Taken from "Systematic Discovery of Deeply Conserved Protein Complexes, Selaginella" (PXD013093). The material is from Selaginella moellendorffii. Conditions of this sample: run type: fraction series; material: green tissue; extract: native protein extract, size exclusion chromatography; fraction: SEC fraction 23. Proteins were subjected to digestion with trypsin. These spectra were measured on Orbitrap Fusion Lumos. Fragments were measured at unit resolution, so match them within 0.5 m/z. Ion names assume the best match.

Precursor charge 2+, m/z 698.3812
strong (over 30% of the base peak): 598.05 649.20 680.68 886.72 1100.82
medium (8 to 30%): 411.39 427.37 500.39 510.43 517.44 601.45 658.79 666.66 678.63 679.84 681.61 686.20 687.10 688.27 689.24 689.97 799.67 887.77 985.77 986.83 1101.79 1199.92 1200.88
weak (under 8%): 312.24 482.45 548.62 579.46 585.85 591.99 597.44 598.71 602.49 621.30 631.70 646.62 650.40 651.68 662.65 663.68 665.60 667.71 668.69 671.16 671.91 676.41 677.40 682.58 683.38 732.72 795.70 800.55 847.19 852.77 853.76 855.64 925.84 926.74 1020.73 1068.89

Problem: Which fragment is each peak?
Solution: 411.39 b4; 482.45 a5; 510.43 b5; 579.46 b6-H2O; 597.44 b6; 601.45 y5; 602.49 y5 isotope; 649.20 y12++; 678.63 b7-H2O; 795.70 b8; 799.67 y7; 800.55 y7 isotope; 852.77 b9; 886.72 y8; 887.77 y8 isotope; 985.77 y9; 1100.82 y10; 1101.79 y10 isotope; 1199.92 y11; 1200.88 y11 isotope

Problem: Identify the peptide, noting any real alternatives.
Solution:
- VPVDVSVVGYYAK | firm

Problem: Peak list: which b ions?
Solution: b4, b5, b6, b8 and b9.

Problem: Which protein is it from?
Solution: glutamate synthase (ferredoxin) (SELMODRAFT_155359, D8SHF8), residues 83 to 95 (not unique: other genes encoding it, 1).

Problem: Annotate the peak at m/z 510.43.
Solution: The identity of the m/z 510.43 peak is b5: the first 5 residues (VPVDV), charge 1+.